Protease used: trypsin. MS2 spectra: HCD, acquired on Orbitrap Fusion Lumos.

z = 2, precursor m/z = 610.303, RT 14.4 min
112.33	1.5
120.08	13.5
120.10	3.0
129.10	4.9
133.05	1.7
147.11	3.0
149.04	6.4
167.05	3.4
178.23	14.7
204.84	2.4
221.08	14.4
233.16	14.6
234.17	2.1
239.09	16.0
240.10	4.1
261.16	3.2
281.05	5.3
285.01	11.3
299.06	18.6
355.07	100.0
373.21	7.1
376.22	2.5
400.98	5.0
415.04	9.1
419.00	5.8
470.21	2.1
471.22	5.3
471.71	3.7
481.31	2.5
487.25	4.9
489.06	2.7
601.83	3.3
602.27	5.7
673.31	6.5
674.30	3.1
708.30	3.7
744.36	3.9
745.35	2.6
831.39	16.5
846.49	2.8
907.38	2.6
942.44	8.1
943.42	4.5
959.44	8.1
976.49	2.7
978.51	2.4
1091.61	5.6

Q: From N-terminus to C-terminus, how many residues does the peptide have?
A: Its length is 11 residues.

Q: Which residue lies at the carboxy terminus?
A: K = lysine.

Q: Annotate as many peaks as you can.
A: 147.11: y1 +K; 373.21: y3 +PE; 487.25: y4 +N; 602.27: y5 +D; 673.31: y6 +A; 744.36: y7 +A; 831.39: y8 +S; 959.44: y9 +Q; 261.16: b2 +LF; 129.10: y1-H2O; 471.22: y9-H2O^2; 471.71: y9-NH3^2; 233.16: a2; 120.08: F immonium

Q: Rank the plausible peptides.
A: LFQSAADNPEK [0.99]

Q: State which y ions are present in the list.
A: y1, y3, y4, y5, y6, y7, y8 and y9.